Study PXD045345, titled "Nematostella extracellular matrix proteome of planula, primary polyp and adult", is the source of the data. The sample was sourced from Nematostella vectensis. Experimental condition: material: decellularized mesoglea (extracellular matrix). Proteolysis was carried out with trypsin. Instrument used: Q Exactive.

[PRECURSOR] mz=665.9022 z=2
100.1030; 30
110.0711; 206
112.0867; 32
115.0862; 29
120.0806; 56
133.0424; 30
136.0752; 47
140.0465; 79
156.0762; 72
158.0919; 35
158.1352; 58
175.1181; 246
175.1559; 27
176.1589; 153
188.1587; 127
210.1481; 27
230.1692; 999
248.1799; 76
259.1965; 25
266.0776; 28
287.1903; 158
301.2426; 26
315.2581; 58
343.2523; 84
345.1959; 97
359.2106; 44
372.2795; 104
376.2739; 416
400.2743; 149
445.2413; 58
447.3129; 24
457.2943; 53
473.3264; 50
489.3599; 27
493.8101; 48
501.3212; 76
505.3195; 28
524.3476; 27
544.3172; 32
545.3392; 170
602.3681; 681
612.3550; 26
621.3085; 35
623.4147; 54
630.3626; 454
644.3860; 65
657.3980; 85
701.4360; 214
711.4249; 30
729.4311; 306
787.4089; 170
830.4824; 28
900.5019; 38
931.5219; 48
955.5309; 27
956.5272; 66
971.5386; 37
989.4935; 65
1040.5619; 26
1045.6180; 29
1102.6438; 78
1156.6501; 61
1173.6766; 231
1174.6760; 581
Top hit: [+229.1629]-GLTEVPEK[+229.1629] [near certain]
Formula: C54[13C]8H105N11[15N]2O18; Precursor error: -0.8 ppm; Intensity explained: 51%; Cleavages seen: 7 of 7; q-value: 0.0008; Source protein: Leucine-rich repeat-containing protein 40 (NEMVEDRAFT_v1g159727, A7RKB1); Residues: 43-50; Measured neutral mass: 1329.790 Da
Ions assigned:
376.2739	y1
505.3195	y2
602.3681	y3
701.4360	y4
830.4824	y5
931.5219	y6
287.1903	b1
400.2743	b2
501.3212	b3
630.3626	b4
729.4311	b5
955.5309	b7
612.3550	b4-H2O
711.4249	b5-H2O
259.1965	a1
372.2795	a2
473.3264	a3
230.1692	whole tag